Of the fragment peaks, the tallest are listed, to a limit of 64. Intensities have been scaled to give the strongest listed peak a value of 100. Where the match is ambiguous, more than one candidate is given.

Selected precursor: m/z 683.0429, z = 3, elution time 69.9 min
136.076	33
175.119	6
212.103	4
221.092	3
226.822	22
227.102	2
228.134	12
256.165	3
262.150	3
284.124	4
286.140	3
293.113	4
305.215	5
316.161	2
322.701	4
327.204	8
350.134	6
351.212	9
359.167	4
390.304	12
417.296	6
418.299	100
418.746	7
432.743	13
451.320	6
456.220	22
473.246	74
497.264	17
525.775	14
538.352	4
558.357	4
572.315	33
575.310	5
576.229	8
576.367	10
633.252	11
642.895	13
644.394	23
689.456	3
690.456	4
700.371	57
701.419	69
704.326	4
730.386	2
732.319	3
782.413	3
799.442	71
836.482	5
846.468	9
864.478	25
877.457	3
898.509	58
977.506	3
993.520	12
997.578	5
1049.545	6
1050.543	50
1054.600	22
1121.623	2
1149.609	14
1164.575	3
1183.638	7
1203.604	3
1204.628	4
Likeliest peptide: [TMTpro]-IPEGYEGVVVQVPNSR (confident)
Chemical formula: C85[13C]7H148N22[15N]2O28 | Share of listed intensity explained: 82% | Backbone bonds with an ion: 13 of 15 | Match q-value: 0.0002 | Measured neutral mass: 2046.107 Da | Order not fixed by the main ion series: P2-E3, P13-N14
Fragment assignments: imm(Y) at 136.076 | y1 at 175.119 | internal PN at 212.103 | internal GY at 221.092 | internal PE at 227.102 | internal VQ at 228.134 | internal GVV at 256.165 | y2 at 262.150 | internal PEG at 284.124 | internal EGV at 286.140 | internal YE at 293.113 | tag ion at 305.215 | internal VVQ at 327.204 | internal EGY at 350.134 | y3-NH3 at 359.167 | a1 at 390.304 | b1 at 418.299 | y4-NH3 at 456.220 | y4 at 473.246 | y5 at 572.315 | internal PEGYE at 576.229 | internal PEGYEG at 633.252 | b3 at 644.394 | y6 at 700.371 | b4 at 701.419 | y7-NH3 at 782.413 | y7 at 799.442 | a5 at 836.482 | b5-H2O at 846.468 | b5 at 864.478 | y8 at 898.509 | b6 at 993.520 | y9 at 997.578 | b7 at 1050.543 | y10 at 1054.600 | a8 at 1121.623 | b8 at 1149.609 | y11 at 1183.638

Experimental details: The material is from Bdellovibrio bacteriovorus HD100. Sample conditions: strain: HD100 and K-12 MG1655; material: cell pellet; genotype: wild type; medium: Ca/HEPES buffer. The peptides come from proteins digested with trypsin. MS/MS acquired on Orbitrap Fusion Lumos.